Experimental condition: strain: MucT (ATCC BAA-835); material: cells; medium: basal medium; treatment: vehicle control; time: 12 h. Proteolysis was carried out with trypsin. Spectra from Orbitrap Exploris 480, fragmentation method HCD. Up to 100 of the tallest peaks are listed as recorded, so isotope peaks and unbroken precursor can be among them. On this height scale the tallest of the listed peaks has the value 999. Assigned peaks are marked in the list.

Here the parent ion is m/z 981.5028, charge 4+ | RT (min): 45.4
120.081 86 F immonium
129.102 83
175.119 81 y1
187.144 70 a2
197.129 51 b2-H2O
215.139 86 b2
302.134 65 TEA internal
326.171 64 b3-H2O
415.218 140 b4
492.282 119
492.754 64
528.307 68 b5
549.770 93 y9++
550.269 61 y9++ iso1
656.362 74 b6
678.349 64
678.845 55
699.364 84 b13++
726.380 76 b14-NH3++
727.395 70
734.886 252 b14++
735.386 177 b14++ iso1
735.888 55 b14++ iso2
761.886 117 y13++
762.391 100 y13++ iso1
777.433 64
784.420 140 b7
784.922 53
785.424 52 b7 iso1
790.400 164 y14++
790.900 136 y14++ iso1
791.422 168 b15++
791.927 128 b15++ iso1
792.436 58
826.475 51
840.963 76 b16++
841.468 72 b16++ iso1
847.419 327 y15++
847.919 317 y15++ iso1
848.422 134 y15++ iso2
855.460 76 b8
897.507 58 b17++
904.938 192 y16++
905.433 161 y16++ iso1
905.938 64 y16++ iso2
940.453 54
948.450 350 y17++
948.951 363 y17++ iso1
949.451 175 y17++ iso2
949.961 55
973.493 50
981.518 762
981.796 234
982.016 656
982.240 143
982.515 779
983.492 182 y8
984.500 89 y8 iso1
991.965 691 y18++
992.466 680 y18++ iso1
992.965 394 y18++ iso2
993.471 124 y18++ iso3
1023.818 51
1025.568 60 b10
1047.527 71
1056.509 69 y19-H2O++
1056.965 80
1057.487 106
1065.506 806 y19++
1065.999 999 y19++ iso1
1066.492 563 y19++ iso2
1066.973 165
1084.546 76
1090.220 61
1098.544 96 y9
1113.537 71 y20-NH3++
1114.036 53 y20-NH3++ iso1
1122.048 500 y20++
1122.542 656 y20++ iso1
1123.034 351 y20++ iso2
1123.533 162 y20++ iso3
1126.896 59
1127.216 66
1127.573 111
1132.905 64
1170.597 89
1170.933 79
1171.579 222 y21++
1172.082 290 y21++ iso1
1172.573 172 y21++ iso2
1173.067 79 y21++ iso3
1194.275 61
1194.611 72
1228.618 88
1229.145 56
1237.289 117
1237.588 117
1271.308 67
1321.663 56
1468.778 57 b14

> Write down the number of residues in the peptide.
Peptide length = 36 residues.

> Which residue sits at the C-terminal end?
Arginine [R].

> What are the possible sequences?
ITEALQQAGLEKDALVIFSSDNGPVLDDGYRDFAVR [very strong]